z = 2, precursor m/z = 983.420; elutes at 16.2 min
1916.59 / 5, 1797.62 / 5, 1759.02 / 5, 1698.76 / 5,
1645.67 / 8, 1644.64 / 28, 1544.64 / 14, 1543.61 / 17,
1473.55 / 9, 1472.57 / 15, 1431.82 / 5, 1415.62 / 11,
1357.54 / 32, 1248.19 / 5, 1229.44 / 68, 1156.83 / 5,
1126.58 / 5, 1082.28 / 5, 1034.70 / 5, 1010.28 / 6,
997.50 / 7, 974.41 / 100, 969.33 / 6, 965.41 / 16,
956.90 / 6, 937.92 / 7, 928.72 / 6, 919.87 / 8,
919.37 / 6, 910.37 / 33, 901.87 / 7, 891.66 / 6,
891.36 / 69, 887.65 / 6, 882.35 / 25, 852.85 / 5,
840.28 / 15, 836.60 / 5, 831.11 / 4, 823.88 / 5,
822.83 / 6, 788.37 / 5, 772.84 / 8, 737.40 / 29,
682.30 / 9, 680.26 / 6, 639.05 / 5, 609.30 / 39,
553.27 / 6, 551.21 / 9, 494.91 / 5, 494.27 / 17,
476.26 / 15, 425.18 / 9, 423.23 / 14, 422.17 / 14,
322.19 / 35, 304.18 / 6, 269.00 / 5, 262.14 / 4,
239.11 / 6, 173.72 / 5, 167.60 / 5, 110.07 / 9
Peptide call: ALHTADKPYEC[+57.0215]EEC[+57.0215]DK
Match confidence: 99%
Alternative assignments: none in contention
Formula: C81H124N22O31S2; Calculated mass: 1964.8244 Da; Intensity explained: 76%; Backbone bonds with an ion: 13 of 15; Precursor neutral mass: 1964.825 Da; Residues the ladder does not order: A1-L2, P8-Y9
Peak labels: 110.07 immonium H, 239.11 int(HT), 262.14 y(2), 304.18 b(3)-18, 322.19 b(3), 422.17 y(3), 423.23 b(4), 425.18 int(HTAD), 476.26 b(5)-18, 494.27 b(5), 551.21 y(4), 609.30 b(6), 680.26 y(5), 737.40 b(7), 772.84 b(13)(2+), 822.83 y(13)(2+), 840.28 y(6), 852.85 b(14)(2+), 882.35 y(14)-18(2+), 891.36 y(14)(2+), 910.37 b(15)(2+), 969.33 y(7), 974.41 precursor-18(2+), 997.50 b(9), 1229.44 y(9), 1357.54 y(10), 1415.62 b(12), 1472.57 y(11), 1543.61 y(12), 1644.64 y(13)

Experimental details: Recorded for this sample: run type: standard. MS/MS fragmentation: HCD. The peptides are synthetic standards.